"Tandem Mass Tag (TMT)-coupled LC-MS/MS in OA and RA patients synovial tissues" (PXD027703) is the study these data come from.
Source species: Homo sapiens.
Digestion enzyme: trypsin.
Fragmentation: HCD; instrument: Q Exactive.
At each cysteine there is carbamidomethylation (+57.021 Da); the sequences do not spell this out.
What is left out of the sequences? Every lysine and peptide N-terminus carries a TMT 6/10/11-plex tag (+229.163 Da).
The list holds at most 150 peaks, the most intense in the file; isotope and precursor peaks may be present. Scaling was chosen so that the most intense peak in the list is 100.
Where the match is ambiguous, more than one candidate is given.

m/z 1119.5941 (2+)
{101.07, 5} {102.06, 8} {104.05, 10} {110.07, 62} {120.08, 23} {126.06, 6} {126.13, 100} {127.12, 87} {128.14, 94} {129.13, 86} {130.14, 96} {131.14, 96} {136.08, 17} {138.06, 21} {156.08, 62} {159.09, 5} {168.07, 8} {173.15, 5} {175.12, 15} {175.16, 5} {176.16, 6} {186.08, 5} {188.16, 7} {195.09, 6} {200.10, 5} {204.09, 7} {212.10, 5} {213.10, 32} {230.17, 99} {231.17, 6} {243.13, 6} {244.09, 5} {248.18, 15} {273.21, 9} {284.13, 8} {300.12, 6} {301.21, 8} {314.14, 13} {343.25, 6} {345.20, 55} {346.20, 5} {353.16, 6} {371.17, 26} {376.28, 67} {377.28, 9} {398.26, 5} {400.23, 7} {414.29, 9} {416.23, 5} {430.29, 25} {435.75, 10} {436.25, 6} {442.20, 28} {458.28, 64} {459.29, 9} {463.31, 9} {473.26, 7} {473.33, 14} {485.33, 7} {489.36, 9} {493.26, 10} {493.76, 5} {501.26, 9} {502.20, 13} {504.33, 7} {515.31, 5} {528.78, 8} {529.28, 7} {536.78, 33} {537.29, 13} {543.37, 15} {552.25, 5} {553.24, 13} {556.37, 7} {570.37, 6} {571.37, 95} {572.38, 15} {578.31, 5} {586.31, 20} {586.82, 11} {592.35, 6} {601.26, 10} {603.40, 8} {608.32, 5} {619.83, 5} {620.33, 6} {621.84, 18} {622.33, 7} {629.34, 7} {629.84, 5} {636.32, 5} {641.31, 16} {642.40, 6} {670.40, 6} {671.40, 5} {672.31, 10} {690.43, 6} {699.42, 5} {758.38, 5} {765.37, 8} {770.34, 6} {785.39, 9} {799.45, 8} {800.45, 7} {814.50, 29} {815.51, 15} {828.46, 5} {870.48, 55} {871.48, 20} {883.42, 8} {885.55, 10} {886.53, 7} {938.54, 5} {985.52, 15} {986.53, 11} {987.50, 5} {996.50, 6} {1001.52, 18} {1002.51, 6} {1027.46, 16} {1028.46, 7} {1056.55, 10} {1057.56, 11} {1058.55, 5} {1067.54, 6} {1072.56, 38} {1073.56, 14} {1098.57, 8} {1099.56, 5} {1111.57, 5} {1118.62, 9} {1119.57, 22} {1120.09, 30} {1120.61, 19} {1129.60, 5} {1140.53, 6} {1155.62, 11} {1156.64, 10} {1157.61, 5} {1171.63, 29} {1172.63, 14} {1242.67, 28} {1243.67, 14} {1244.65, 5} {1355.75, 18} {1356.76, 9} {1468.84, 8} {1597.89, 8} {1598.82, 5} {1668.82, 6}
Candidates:
1. DLLPSDMAVALLEAQAGTGH - 0.99
Modified residues: only the fixed ones | Intensity explained: 62% | Bonds covered: 16 of 19 | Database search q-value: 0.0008 | Observed mass: 2237.174 Da | Peptide ends: one end was not made by the enzyme
Fragment assignments:
101.07	immonium Q
102.06	immonium E
104.05	immonium M
110.07	immonium H
126.13	reporter
127.12	reporter
128.14	reporter
129.13	reporter
130.14	reporter
131.14	reporter
156.08	y(1)
195.09	y(2)-H2O
200.10	int. AQ
213.10	y(2)
230.17	tag ion
231.17	tag ion iso1
243.13	int. LE
300.12	int. PSD
314.14	y(3)
345.20	b(1)
346.20	b(1) iso1
353.16	y(4)-H2O
371.17	y(4)
430.29	a(2)
442.20	y(5)
458.28	b(2)
459.29	b(2) iso1
502.20	int. PSDMA
543.37	a(3)
552.25	y(6)-H2O
553.24	y(6)-NH3
571.37	b(3)
601.26	int. PSDMAV
641.31	y(7)
770.34	y(8)
870.48	b(6)
871.48	b(6) iso1
883.42	y(9)
996.50	y(10)
1001.52	b(7)
1067.54	y(11)
1072.56	b(8)
1073.56	b(8) iso1
1171.63	b(9)
1172.63	b(9) iso1
1242.67	b(10)
1243.67	b(10) iso1
1355.75	b(11)
1356.76	b(11) iso1
1468.84	b(12)
1597.89	b(13)